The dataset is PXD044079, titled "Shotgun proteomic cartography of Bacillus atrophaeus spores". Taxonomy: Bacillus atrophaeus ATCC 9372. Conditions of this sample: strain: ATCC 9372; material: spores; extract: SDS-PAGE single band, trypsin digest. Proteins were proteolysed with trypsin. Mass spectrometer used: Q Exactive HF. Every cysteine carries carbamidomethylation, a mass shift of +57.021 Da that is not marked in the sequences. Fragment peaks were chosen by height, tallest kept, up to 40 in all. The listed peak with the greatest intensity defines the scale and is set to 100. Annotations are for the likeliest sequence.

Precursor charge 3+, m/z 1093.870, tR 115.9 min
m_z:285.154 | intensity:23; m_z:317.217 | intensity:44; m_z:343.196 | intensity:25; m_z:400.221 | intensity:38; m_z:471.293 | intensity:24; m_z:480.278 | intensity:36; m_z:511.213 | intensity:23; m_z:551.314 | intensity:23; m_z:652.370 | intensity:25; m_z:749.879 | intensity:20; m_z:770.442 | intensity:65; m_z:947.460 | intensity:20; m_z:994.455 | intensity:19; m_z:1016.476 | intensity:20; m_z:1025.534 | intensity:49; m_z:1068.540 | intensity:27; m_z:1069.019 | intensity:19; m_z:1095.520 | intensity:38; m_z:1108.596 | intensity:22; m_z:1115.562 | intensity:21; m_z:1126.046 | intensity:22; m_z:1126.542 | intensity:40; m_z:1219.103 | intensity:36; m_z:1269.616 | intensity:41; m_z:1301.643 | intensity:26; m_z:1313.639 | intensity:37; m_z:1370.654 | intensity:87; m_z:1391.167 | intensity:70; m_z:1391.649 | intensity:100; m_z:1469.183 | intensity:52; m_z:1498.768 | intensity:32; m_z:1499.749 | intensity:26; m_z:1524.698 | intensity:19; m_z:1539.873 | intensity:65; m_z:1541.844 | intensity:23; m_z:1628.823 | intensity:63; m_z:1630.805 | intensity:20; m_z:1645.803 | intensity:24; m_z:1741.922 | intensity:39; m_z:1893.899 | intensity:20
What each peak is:
317.217	y3
480.278	y4
551.314	y5
652.370	y6
1025.534	y9
1313.639	y13
1370.654	y14
1498.768	y15
749.879	y15(2+)
1645.803	y16
947.460	y18(2+)
1068.540	y20(2+)
1126.046	y21(2+)
1219.103	y22(2+)
1269.616	y23(2+)
1391.167	y25(2+)
1469.183	y27(2+)
343.196	b3
400.221	b4
1095.520	y10-NH3
1628.823	y16-NH3
1524.698	y28-NH3(2+)
1391.649	b26-H2O(2+)
285.154	internal-QGV
1126.542	y21(2+) isotope
Interpretation: TLQGVNETWDLETFFKGGSGSPEFTAYIGK
Match probability: 0.99
Modified residues: none; Calculated mass: 3278.5772 Da; Matched intensity: 70%; Protein: Oligoendopeptidase F (BATR1942_14395, A0ABN3ZHZ2); Residues: 2-31